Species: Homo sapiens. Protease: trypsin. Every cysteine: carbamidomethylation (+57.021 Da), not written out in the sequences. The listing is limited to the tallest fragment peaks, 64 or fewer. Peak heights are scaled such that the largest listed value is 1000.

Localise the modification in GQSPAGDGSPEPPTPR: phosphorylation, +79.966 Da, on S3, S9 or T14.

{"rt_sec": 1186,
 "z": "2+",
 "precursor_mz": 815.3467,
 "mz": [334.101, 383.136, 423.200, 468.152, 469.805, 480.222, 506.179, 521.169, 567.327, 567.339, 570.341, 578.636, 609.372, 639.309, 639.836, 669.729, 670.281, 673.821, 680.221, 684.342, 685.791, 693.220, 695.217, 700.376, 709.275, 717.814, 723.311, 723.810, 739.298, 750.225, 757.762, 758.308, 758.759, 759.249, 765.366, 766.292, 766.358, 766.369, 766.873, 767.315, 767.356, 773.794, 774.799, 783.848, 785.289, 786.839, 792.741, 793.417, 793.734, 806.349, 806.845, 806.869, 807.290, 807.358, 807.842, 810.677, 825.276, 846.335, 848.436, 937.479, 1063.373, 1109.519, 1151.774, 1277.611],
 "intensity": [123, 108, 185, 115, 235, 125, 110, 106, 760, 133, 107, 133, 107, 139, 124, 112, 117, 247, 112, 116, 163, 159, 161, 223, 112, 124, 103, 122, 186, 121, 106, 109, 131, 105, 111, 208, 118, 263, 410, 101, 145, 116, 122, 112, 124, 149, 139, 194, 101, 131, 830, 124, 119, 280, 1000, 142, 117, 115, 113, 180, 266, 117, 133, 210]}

With the modification at S3, the peptide reads GQS[Phospho]PAGDGSPEPPTPR. Looking at b7 at 693.220, y9 at 937.479 and y13 at 1277.611, the match is with S3, not with S9. With the modification on S3 there is a fit to y5 at 567.327, b11 at 1063.373 and y13 at 1277.611; with it on T14 there is not.

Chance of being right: 99%
Marked peaks:
806.845	p-NH3++
567.327	y5
1063.373	b11
673.821	y14-H3PO4++
1277.611	y13
793.417	y7
739.298	b9-H3PO4
423.200	b5-H3PO4
937.479	y9
693.220	b7
786.839	y15++
639.309	y13++
806.349	p-H2O++
480.222	b6-H3PO4
766.358	p-H3PO4++
1109.519	y11
521.169	b5